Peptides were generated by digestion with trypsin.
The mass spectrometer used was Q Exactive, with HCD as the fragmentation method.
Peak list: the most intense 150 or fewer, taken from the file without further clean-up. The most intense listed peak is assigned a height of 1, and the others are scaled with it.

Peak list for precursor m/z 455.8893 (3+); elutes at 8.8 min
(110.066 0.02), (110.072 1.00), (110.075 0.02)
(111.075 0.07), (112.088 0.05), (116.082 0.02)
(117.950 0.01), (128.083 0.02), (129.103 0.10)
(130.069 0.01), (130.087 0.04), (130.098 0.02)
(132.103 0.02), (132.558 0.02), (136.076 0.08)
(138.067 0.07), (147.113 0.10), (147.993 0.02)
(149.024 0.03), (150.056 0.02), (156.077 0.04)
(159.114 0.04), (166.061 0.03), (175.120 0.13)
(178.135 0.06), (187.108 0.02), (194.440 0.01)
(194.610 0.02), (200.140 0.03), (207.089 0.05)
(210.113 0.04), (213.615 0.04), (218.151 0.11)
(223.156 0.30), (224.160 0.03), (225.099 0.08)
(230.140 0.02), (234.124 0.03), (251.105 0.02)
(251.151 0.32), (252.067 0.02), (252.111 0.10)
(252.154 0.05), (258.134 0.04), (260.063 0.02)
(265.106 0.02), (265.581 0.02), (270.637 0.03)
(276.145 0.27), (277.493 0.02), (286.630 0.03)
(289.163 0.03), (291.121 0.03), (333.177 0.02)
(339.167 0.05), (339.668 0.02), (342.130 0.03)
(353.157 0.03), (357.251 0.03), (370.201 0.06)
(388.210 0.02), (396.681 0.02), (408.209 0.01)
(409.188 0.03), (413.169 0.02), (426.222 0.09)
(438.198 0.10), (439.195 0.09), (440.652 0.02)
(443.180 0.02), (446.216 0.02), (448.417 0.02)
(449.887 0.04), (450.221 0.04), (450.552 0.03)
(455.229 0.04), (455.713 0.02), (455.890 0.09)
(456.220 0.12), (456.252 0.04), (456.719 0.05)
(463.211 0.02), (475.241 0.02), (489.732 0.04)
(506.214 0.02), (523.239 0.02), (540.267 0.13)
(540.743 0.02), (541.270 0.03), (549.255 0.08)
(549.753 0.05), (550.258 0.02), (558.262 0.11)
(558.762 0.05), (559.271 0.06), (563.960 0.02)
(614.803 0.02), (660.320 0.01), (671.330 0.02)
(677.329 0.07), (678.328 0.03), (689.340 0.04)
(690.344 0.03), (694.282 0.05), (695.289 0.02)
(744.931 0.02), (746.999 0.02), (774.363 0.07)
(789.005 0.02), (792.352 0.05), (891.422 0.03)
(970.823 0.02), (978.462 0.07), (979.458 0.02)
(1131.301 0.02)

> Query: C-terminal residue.
Residue: arginine (R).

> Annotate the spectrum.
175.120 (y1); 289.163 (y2); 426.222 (y3); 213.615 (y3 2+); 540.267 (y4); 270.637 (y4 2+); 677.329 (y5); 339.167 (y5 2+); 792.352 (y6); 396.681 (y6 2+); 891.422 (y7); 446.216 (y7 2+); 978.462 (y8); 489.732 (y8 2+); 558.262 (y9 2+); 614.803 (y10 2+); 251.151 (b2); 388.210 (b3); 194.610 (b3 2+); 475.241 (b4); 689.340 (b6); 408.209 (y3-H2O); 523.239 (y4-NH3); 549.255 (y9-H2O 2+); 370.201 (b3-H2O); 671.330 (b6-H2O); 223.156 (a2); 449.887 (precursor-H2O 3+); 455.890 (precursor 3+); 159.114 (internal-SV-CO); 187.108 (internal-SV); 207.089 (internal-HS-H2O); 225.099 (internal-HS); 252.111 (internal-HN); 439.195 (internal-HSVD); 110.072 (H immonium); 112.088 (R-NH3 immonium); 111.075 (H immonium isotope); 224.160 (a2 isotope); 252.154 (b2 isotope); 339.668 (y5 2+ isotope); 450.221 (precursor-H2O 3+ isotope); 450.552 (precursor-H2O 3+ 2nd isotope); 456.220 (precursor 3+ isotope); 541.270 (y4 isotope); 549.753 (y9-H2O 2+ isotope); 550.258 (y9-H2O 2+ 2nd isotope); 558.762 (y9 2+ isotope); 678.328 (y5 isotope); 690.344 (b6 isotope); 979.458 (y8 isotope)

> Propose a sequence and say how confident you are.
HLHSVDHNHNR
Assignment confidence: 99%
Lower-ranked matches: none

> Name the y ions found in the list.
y1, y2, y3, y4, y5, y6, y7, y8, y9 and y10.